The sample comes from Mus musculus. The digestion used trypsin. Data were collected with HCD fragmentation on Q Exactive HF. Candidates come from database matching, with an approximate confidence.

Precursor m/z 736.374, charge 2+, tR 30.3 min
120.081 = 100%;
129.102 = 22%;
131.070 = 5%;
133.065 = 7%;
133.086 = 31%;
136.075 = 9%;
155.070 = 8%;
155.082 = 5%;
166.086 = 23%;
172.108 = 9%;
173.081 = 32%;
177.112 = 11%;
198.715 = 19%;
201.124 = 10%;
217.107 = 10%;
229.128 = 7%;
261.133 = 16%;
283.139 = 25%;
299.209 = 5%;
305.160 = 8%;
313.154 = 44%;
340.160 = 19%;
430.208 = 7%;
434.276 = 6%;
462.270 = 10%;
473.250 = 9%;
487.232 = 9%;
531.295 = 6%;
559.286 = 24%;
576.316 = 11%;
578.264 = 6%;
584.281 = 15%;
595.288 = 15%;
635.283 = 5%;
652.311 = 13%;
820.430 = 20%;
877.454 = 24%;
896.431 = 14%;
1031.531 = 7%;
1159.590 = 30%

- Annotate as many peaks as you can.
  166.086 [y1], 313.154 [y2], 595.288 [y5], 652.311 [y6], 896.431 [y8], 299.209 [b3], 462.270 [b4], 576.316 [b5], 820.430 [b7], 877.454 [b8], 1031.531 [b10], 1159.590 [b11], 578.264 [y5-NH3], 635.283 [y6-NH3], 559.286 [b5-NH3], 434.276 [a4], 155.082 [internal GP], 283.139 [internal PGQ], 340.160 [internal GPGQ], 430.208 [internal PGQF], 584.281 [internal PFGPGQ], 120.081 [imm(F)], 136.075 [imm(Y)]

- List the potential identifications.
  KVAYNPFGPGQFF (high)

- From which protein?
  Galectin-4 (Lgals4, Q8K419), residues 265 to 277.

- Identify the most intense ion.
  Ion: imm(F). m/z: 120.081. Corresponds to the immonium ion of phenylalanine.